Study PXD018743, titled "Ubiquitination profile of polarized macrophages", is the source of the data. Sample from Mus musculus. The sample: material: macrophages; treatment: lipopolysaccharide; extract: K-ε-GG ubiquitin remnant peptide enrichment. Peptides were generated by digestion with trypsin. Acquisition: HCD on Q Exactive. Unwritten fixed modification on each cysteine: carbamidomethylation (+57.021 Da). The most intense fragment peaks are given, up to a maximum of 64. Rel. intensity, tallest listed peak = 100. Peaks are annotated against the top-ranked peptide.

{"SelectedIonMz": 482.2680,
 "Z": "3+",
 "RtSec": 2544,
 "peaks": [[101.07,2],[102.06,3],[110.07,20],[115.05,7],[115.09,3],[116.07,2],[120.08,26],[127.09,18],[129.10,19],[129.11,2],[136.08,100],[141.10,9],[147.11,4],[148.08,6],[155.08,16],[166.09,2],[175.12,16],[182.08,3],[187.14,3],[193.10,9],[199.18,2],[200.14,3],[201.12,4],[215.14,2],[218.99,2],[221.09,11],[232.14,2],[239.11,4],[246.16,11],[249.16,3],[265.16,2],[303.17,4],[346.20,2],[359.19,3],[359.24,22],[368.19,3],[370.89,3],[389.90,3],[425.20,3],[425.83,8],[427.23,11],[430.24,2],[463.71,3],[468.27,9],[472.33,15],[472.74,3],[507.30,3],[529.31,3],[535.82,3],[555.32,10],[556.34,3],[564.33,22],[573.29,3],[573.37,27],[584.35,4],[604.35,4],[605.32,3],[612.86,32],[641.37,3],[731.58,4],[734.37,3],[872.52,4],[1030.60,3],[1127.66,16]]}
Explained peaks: 175.12 is y(1)+ +R | 246.16 is y(2)+ +A | 359.24 is y(3)+ +I | 472.33 is y(4)+ +L | 573.37 is y(5)+ +T | 872.52 is y(7)+ +GK[GG] | 1030.60 is y(9)+ +GT | 1127.66 is y(10)+ +P | 564.33 is y(10)++ | 612.86 is y(11)++ +P | 641.37 is y(12)++ +G | 221.09 is b(2)+ +YG | 556.34 is y(5)-NH3+ | 555.32 is y(10)-H2O++ | 193.10 is a(2)+ | 127.09 is GP-CO internal | 155.08 is GP internal | 187.14 is TL-CO internal | 215.14 is TL internal | 136.08 is imm(Y)
Rank 1: YGPPGTGK[GG]TLIAR, 0.80 / YGPPGTGK[GG]TLLAR, 0.20
I/L variants: identical fragment masses.
Observed mass: 1443.782 Da